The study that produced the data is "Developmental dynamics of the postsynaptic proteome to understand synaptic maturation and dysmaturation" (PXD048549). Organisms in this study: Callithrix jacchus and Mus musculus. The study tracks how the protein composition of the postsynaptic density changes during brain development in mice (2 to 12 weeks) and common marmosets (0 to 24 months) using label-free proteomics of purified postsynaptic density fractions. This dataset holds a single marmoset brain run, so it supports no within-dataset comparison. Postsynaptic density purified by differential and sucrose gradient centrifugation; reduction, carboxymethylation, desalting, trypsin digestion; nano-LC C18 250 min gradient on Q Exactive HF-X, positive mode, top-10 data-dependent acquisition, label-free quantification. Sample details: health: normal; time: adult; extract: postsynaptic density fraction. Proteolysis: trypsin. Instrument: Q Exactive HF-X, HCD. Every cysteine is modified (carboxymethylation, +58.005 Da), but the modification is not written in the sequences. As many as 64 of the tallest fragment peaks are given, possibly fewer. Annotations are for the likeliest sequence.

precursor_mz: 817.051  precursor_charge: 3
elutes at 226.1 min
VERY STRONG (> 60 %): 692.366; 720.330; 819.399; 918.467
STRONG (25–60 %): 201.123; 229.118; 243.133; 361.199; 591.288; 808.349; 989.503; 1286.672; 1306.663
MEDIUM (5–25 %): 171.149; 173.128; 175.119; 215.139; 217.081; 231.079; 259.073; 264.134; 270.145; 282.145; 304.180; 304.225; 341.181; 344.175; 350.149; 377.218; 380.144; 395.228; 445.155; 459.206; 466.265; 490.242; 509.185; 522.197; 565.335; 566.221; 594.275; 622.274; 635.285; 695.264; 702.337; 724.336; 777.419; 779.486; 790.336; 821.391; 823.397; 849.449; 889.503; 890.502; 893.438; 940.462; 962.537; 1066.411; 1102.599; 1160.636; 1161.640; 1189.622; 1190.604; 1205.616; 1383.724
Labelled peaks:
| m/z | ion |
|---|---|
| 819.399 | y6 |
| 692.366 | y12^2 |
| 720.330 | y5 |
| 918.467 | y7 |
| 361.199 | y2 |
| 989.503 | y8 |
| 201.123 | internal SL |
| 591.288 | y4 |
| 1286.672 | y11 |
| 229.118 | internal VE |
| 808.349 | b6 |
| 243.133 | b2 |
| 1383.724 | y12 |
| 175.119 | y1 |
| 215.139 | a2 |
| 173.128 | internal SL-CO |
| 264.134 | internal PPS-H2O |
| 282.145 | internal PPS |
| 1189.622 | y10 |
| 466.265 | internal PPSLA |
| 259.073 | internal PC |
| 1066.411 | b8 |
| 231.079 | internal PC-CO |
| 622.274 | b5 |
| 380.144 | internal TDY |
| 490.242 | y3 |
| 350.149 | internal YW |
| 790.336 | b6-H2O |
| 344.175 | y2-NH3 |
| 565.335 | internal PPSLAV |
| 395.228 | internal PPSL |
| 459.206 | b4 |
| 509.185 | internal ETDY |
| 217.081 | internal TD |
| 566.221 | internal TDYW |
| 445.155 | internal WPC |
| 594.275 | a5 |
Match: IETDYWPCPPSLAVVETEWR (99%)
Modified residues: only the fixed ones
Chemical formula: C112H161N25O35S
Share of listed intensity explained: 74%
Bonds covered: 15 of 19
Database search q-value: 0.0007
Residues whose order the peaks leave open: I1-E2, T3-D4, P7-C8, S11-L12